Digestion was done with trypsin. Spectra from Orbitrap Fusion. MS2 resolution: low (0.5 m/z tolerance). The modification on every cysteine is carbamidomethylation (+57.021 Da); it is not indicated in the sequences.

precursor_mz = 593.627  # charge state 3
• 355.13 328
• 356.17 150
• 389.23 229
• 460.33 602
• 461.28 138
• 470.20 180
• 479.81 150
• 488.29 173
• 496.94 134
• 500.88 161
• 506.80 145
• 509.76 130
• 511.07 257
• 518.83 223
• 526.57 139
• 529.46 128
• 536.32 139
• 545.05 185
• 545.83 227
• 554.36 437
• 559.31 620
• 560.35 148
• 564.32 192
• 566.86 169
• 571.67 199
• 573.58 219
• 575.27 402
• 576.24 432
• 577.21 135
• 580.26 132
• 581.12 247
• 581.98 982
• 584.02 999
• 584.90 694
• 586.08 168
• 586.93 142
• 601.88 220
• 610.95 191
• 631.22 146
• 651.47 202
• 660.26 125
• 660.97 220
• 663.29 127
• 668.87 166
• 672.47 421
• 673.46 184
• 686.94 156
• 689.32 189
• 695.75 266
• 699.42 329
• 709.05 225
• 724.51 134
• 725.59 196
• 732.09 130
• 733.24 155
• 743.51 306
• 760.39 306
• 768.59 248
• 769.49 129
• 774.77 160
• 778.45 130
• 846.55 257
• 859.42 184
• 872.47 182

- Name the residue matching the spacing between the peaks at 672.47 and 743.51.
  The gap comes to 71.04. The residue that fits is alanine (A), residue mass 71.04.

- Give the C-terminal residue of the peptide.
  Lysine (K)

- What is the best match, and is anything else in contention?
  SKDSSDGTEEALVAELK, 99%

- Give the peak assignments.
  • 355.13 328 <none>
• 356.17 150 <none>
• 389.23 229 <y3>
• 460.33 602 <y4>
• 461.28 138 <y4 isotope>
• 470.20 180 <none>
• 479.81 150 <none>
• 488.29 173 <none>
• 496.94 134 <none>
• 500.88 161 <none>
• 506.80 145 <none>
• 509.76 130 <none>
• 511.07 257 <none>
• 518.83 223 <b10++>
• 526.57 139 <none>
• 529.46 128 <none>
• 536.32 139 <none>
• 545.05 185 <none>
• 545.83 227 <none>
• 554.36 437 <b11++>
• 559.31 620 <y5>
• 560.35 148 <y5 isotope>
• 564.32 192 <none>
• 566.86 169 <none>
• 571.67 199 <none>
• 573.58 219 <none>
• 575.27 402 <none>
• 576.24 432 <none>
• 577.21 135 <none>
• 580.26 132 <y11++>
• 581.12 247 <none>
• 581.98 982 <none>
• 584.02 999 <none>
• 584.90 694 <none>
• 586.08 168 <none>
• 586.93 142 <none>
• 601.88 220 <none>
• 610.95 191 <b12++>
• 631.22 146 <none>
• 651.47 202 <none>
• 660.26 125 <b7-NH3 or b13++>
• 660.97 220 <none>
• 663.29 127 <none>
• 668.87 166 <none>
• 672.47 421 <y6>
• 673.46 184 <y6 isotope>
• 686.94 156 <none>
• 689.32 189 <none>
• 695.75 266 <none>
• 699.42 329 <none>
• 709.05 225 <none>
• 724.51 134 <none>
• 725.59 196 <none>
• 732.09 130 <none>
• 733.24 155 <none>
• 743.51 306 <y7>
• 760.39 306 <b15++>
• 768.59 248 <none>
• 769.49 129 <none>
• 774.77 160 <none>
• 778.45 130 <b8>
• 846.55 257 <y16++>
• 859.42 184 <none>
• 872.47 182 <y8>

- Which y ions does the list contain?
  y3, y4, y5, y6, y7, y8, y11 and y16.

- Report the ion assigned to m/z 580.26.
  m/z 580.26 is y11++: the last 11 residues (GTEEALVAELK), charge 2+.

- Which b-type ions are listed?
  b8, b10, b11, b12 and b15.

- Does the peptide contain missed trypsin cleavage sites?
  1; cleavage was missed after K2.